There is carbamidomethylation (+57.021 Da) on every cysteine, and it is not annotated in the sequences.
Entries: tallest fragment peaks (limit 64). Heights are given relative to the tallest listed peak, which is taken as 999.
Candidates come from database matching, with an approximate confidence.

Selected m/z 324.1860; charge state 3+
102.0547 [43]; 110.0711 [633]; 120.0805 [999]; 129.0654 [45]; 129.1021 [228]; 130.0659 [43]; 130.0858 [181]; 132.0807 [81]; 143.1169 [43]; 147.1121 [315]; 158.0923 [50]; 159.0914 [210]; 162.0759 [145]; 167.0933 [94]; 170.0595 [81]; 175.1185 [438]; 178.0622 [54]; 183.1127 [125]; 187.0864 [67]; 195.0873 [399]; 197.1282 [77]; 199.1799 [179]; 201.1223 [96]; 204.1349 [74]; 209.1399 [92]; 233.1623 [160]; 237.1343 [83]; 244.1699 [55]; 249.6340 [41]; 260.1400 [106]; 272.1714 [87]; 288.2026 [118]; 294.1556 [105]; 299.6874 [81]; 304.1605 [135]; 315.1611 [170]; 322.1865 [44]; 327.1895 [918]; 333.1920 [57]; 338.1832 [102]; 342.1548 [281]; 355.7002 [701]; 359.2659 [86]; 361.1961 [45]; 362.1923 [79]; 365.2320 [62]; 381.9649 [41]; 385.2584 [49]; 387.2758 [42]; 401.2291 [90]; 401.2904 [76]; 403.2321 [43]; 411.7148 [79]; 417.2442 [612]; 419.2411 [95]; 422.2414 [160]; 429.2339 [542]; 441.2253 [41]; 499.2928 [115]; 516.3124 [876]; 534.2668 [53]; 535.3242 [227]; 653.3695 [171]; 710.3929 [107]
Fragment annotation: 175.12: y1 +R, 304.16: y2 +E, 417.24: y3 +L, 516.31: y4 +V, 653.37: y5 +H, 327.19: y5++, 710.39: y6 +G, 355.70: y6++, 429.23: y7++ +F, 158.09: y1-NH3, 233.16: a2, 167.09: internal GH-CO, 195.09: internal GH, 209.14: internal HV-CO, 237.13: internal HV, 294.16: internal GHV, 342.15: internal FGH, 441.23: internal FGHV, 102.05: imm E, 110.07: imm H, 120.08: imm F
Sequences that fit:
  LFGHVLER - almost certain, 99%
Modifications: none | Calculated monoisotopic mass: 969.5396 Da | Error: -3.5 ppm | Explained intensity: 64% | Cleavages seen: 7 of 7 | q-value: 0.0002 | Measured neutral mass: 969.536 Da | Order not fixed by the main ion series: none

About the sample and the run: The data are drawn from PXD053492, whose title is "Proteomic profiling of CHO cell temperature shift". Organism(s): Cricetulus griseus. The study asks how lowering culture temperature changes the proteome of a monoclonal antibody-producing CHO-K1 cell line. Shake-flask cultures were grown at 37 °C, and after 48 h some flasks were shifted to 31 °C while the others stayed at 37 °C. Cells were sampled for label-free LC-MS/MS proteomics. The sample: strain: CHO-K1 (monoclonal antibody producing); material: cells; medium: SFM-II; treatment: temperature shift to 31 °C. For digestion, trypsin was used. Precursors were fragmented using HCD; instrument: Orbitrap Eclipse.